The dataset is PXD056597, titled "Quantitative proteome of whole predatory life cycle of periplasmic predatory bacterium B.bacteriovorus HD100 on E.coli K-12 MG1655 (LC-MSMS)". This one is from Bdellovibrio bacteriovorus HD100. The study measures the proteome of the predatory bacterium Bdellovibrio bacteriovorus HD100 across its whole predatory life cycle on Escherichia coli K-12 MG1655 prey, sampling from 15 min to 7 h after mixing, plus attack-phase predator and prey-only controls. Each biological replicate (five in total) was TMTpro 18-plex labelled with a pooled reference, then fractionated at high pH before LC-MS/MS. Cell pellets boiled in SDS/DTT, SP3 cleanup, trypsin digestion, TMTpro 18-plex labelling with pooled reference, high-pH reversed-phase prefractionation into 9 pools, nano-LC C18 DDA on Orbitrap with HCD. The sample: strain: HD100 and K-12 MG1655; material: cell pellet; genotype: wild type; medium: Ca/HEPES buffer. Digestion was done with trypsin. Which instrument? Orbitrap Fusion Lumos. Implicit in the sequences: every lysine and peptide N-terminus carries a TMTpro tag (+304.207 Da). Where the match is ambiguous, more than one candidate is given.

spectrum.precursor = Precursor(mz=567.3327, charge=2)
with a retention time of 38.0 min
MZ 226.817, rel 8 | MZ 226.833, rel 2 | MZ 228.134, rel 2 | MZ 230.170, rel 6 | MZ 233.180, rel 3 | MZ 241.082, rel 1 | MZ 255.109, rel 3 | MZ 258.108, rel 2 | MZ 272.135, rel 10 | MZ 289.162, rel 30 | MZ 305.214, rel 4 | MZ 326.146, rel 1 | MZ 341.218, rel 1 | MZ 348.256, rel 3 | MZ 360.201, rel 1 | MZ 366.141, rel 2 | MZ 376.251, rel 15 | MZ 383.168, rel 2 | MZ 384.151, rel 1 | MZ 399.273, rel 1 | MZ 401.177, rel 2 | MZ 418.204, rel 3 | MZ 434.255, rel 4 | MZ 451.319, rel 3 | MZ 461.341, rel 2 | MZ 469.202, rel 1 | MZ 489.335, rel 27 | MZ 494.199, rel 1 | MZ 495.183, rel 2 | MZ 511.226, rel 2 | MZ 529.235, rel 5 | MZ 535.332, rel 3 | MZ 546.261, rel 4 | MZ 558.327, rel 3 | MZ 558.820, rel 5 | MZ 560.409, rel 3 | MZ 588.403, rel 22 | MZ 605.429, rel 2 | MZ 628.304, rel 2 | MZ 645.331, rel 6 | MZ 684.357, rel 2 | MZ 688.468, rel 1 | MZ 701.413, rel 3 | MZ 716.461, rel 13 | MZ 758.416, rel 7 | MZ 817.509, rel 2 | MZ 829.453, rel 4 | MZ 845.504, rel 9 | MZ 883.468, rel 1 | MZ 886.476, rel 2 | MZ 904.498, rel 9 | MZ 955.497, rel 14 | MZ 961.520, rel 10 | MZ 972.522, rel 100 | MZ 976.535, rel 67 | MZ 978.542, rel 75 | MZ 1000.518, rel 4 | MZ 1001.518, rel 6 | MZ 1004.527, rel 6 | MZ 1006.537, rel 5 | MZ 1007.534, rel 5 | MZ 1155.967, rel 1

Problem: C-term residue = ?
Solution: R = arginine.

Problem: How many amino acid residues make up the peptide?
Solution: Length: 7 residues.

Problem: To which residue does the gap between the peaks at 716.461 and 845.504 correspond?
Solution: The peaks are 129.043 apart, matching glutamate (E) with residue mass 129.043.

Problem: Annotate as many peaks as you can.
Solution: 289.162: y2 +NR, 418.204: y3 +E, 546.261: y4 +Q, 645.331: y5 +V, 758.416: y6 +L, 376.251: b1 +A, 489.335: b2 +L, 588.403: b3 +V, 716.461: b4 +Q, 845.504: b5 +E, 272.135: y2-17, 401.177: y3-17, 529.235: y4-17, 628.304: y5-17, 348.256: a1, 461.341: a2, 560.409: a3, 688.468: a4, 817.509: a5, 558.327: parent-18^2, 558.820: parent-17^2, 341.218: int LVQ, 305.214: tag ion

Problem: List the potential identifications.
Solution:
  ALVQENR (confident, 99%)

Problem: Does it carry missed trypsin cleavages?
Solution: Zero.

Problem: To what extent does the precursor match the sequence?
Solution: m/z calculated: 567.3335. Resulting error: -1.5 ppm.

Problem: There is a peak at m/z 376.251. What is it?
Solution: Peak m/z 376.251 -> b1: the first residue (A), charge 1+.